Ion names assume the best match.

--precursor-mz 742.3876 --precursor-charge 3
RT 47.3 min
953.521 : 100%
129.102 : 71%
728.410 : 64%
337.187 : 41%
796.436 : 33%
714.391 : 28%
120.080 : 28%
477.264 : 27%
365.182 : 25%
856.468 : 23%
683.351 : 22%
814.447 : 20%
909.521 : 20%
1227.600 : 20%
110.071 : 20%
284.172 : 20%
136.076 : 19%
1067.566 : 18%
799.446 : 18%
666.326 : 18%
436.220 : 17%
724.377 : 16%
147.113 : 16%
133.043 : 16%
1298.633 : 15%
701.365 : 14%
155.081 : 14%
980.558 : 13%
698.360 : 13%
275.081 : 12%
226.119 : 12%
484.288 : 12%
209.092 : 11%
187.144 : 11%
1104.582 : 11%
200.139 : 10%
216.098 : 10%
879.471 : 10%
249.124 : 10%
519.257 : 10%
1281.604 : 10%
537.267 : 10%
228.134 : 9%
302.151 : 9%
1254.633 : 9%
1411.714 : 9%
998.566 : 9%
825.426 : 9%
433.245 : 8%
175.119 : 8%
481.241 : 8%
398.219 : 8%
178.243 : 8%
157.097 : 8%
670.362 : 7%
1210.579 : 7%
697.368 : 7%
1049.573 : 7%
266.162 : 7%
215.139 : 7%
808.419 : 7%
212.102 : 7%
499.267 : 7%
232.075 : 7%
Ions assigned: [(147.11, "y1"), (284.17, "y2"), (484.29, "y4"), (728.41, "y6"), (799.45, "y7"), (856.47, "y8"), (953.52, "y9"), (477.26, "y9^2+"), (1067.57, "y10"), (1227.60, "y11"), (1298.63, "y12"), (1411.71, "y13"), (226.12, "b2"), (701.37, "b7"), (814.45, "b8"), (998.57, "b10"), (129.10, "y1-H2O"), (266.16, "y2-H2O"), (1210.58, "y11-NH3"), (1281.60, "y12-NH3"), (209.09, "b2-NH3"), (365.18, "b4-NH3"), (436.22, "b5-NH3"), (537.27, "b6-NH3"), (683.35, "b7-H2O"), (796.44, "b8-H2O"), (909.52, "b9-H2O"), (980.56, "b10-H2O"), (1254.63, "b12-H2O"), (155.08, "int PG"), (157.10, "int GV"), (212.10, "int NP"), (228.13, "int GVA"), (232.08, "int AC(cam)"), (249.12, "int TF"), (275.08, "int C(cam)N"), (433.25, "int ATFI"), (110.07, "imm(H)"), (120.08, "imm(F)"), (133.04, "imm(C(cam))")]
Proposed peptide: QPGVATFILAC(cam)NPGAPFSLHK
Conf.: secure, 99%
Molecular formula: C102H157N27O27S | Calculated mass: 2224.1463 Da | Precursor error: -2.4 ppm | Intensity explained: 73% | Backbone bonds with an ion: 13 of 20 | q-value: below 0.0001 | Neutral mass: 2224.141 Da

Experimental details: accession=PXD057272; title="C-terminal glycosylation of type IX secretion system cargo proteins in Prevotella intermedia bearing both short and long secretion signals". The sample material stems from Prevotella intermedia ATCC 25611 = DSM 20706. Sample details: strain: ATCC 25611; medium: brain-heart infusion and tryptic soy broth with hemin, vitamin K and cysteine; time: 24 h growth. Digestion protease: trypsin. Source instrument: Orbitrap Fusion Lumos.